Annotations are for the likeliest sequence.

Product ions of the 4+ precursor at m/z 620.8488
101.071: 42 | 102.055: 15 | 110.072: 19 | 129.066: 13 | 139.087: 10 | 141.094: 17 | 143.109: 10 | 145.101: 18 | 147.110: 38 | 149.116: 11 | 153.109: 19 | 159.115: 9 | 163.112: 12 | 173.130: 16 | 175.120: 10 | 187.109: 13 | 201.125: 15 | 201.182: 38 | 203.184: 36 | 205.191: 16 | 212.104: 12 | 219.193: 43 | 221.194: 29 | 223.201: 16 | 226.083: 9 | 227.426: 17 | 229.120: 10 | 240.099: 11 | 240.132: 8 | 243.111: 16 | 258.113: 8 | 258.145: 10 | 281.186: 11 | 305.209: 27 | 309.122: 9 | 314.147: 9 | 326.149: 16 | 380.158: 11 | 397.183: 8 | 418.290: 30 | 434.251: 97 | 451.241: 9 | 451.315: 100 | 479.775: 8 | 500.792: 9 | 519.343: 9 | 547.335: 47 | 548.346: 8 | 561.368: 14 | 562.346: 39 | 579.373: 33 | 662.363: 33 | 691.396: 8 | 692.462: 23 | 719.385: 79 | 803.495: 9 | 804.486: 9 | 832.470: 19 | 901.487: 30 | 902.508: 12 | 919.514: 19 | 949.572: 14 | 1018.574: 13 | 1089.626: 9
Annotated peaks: y1 = 451.315, y2 = 579.373, y3 = 692.462, y5 = 949.572, b1 = 434.251, b2 = 547.335, b3 = 662.363, b4 = 719.385, b5 = 832.470, b6 = 919.514, b7 = 1018.574, b8 = 1089.626, y2-18 = 561.368, y2-17 = 562.346, y4-17 = 803.495, b6-18 = 901.487, a2 = 519.343, internal IS-28 = 173.130, internal SV = 187.109, internal IS = 201.125, internal IN[Deamidated] = 229.120, internal GIS-18 = 240.132, internal GIS = 258.145, internal ANQ = 314.147, imm Q = 101.071, imm E = 102.055
Best candidate: [iTRAQ8plex]-EIN[Deamidated]GISVANQTVEQLQK[iTRAQ8plex] (high)
Modified residues: an iTRAQ 8-plex tag on the N-terminus, deamidation on N3 and an iTRAQ 8-plex tag on K17 | Molecular formula: C93[13C]14H182N28[15N]2O36 | Precursor mass error: -3.3 ppm | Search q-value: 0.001 | Organism: Capra hircus

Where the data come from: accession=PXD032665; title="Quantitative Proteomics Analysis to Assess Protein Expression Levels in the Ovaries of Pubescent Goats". Sample organism: Capra hircus. Conditions of this sample: strain: Anhui white goat; material: ovary; itraq mix: prepubertal and pubertal ovaries. The protein sample was treated with trypsin for digestion. MS/MS acquired on Q Exactive HF.